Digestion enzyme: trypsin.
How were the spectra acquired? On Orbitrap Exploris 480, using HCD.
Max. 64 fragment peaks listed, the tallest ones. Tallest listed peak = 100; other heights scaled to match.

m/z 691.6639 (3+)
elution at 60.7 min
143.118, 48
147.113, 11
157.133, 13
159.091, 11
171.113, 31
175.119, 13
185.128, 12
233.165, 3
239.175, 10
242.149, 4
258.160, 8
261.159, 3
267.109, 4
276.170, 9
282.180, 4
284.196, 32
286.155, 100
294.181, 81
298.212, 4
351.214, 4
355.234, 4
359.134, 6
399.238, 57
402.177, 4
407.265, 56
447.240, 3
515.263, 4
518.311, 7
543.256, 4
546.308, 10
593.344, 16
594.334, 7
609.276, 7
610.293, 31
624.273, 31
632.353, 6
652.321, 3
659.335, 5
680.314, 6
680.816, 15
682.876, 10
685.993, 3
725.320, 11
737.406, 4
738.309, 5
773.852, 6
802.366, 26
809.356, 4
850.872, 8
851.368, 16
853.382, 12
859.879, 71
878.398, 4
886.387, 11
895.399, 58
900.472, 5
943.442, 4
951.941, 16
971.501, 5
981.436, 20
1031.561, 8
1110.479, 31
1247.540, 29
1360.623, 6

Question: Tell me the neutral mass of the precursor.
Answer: By the relation M = (m/z − 1.00728) × 3, M is 2071.970 Da.

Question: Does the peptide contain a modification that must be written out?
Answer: Yes, the following: deamidation on N5.

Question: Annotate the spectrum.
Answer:
175.119 y1+ +R
610.293 y5+
725.320 y6+ +D
853.382 y7+ +Q
981.436 y8+ +Q
1110.479 y9+ +E
1247.540 y10+ +H
624.273 y10++
1360.623 y11+ +L
680.816 y11++
773.852 y12++ +W
802.366 y13++ +G
859.879 y14++ +N[Deamidated]
895.399 y15++ +A
951.941 y16++ +L
171.113 b2+ +GL
284.196 b3+ +L
355.234 b4+ +A
850.872 y14-H2O++
851.368 y14-NH3++
886.387 y15-H2O++
143.118 a2+
685.993 parent-NH3+++
157.133 int. LA-CO
185.128 int. LA
267.109 int. HE
298.212 int. LLA
359.134 int. N[Deamidated]GW
159.091 Imm-W

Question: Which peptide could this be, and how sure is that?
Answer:
- GLLAN[Deamidated]GWLHEQQDGSQYR (0.99)

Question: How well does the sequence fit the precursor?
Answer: From the calculated m/z, 691.6643, an error of -0.6 ppm follows.

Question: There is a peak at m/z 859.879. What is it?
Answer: The annotation at m/z 859.879 is y14++, which stands for the last 14 residues (NGWLHEQQDGSQYR), charge 2+.

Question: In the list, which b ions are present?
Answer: b2, b3 and b4.

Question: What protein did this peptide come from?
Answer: Putative transcriptional regulator, IclR family (Pden_3231, A1B718), residues 81 to 98.